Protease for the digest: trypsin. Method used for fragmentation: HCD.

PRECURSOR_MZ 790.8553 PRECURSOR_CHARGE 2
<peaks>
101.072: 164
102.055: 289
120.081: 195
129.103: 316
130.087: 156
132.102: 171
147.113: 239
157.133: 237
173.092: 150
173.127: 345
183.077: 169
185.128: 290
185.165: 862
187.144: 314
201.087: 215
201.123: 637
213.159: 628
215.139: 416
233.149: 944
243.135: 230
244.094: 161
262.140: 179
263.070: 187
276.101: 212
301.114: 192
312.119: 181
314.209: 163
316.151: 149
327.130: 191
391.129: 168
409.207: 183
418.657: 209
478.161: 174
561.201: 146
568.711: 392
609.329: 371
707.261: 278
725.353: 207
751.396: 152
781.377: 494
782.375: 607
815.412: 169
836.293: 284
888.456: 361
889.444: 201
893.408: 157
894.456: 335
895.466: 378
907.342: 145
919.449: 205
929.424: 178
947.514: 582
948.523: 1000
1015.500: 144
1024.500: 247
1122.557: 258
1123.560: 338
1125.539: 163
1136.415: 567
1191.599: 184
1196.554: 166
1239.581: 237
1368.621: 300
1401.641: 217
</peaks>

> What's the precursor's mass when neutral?
Computed: 1579.696 Da. Method: (m/z − 1.00728) × 2.

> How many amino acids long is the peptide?
Length: 14 residues.

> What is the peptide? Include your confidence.
* M(ox)QSDTQEANDIVTL	99%

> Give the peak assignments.
101.072 is imm. Q, 102.055 is imm. E, 132.102 is y1, 215.139 is y2-H2O, 233.149 is y2, 276.101 is b2, 314.209 is y3-H2O, 478.161 is b4, 561.201 is b5-H2O, 707.261 is b6, 836.293 is b7, 907.342 is b8, 1136.415 is b10

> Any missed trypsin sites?
Zero.

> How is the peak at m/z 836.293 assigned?
At m/z 836.293 the ion is b7, which denotes the first 7 residues (MQSDTQE), charge 1+.